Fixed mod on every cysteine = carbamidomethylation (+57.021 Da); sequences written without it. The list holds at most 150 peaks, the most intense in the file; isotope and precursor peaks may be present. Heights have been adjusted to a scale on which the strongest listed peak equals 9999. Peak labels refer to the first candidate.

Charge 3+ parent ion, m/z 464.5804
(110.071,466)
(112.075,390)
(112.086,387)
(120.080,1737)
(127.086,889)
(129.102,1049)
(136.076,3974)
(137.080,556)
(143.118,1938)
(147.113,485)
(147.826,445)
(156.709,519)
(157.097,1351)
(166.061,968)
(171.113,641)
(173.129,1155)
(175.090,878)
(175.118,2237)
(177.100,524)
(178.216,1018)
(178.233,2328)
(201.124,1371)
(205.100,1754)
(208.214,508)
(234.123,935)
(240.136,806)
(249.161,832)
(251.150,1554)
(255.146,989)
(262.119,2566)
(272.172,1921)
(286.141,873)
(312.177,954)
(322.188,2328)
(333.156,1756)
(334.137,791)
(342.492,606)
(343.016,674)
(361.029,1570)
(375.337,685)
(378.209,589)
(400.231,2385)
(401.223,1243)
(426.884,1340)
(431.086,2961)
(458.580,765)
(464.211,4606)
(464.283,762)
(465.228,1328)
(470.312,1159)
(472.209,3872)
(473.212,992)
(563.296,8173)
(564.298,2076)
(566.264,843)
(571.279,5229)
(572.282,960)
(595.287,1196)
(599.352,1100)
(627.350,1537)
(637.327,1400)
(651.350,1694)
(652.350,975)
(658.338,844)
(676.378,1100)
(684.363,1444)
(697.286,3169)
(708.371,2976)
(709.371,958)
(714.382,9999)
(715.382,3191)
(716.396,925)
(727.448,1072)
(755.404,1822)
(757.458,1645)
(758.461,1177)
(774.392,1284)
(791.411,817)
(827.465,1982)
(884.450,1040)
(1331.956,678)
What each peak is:
175.118  y1
312.177  y2
472.209  y3
571.279  y4
286.141  y4(2+)
684.363  y5
755.404  y6
378.209  y6(2+)
884.450  y7
426.884  y11(3+)
251.150  b2
322.188  b3
637.327  b6
708.371  b7
458.580  prec-18(3+)
110.071  imm. H
112.086  imm. R-17
473.212  y3 13C
572.282  y4 13C
709.371  b7 13C
ID: LHASVEALVCHR - 0.99
Modifications: only the fixed ones; Calculated mass: 1390.7140 Da; Explained intensity: 25%; Backbone bonds with an ion: 10 of 11; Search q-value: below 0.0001; Protein match: Sorting nexin-2 (Snx2, Q9CWK8); Observed mass: 1390.719 Da; Order not fixed by the main ion series: S4-V5

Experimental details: Source species: Mus musculus. Sample details: strain: MIN6; material: small extracellular vesicles from beta cells. enzyme=trypsin. These are HCD spectra acquired on Orbitrap Fusion Lumos.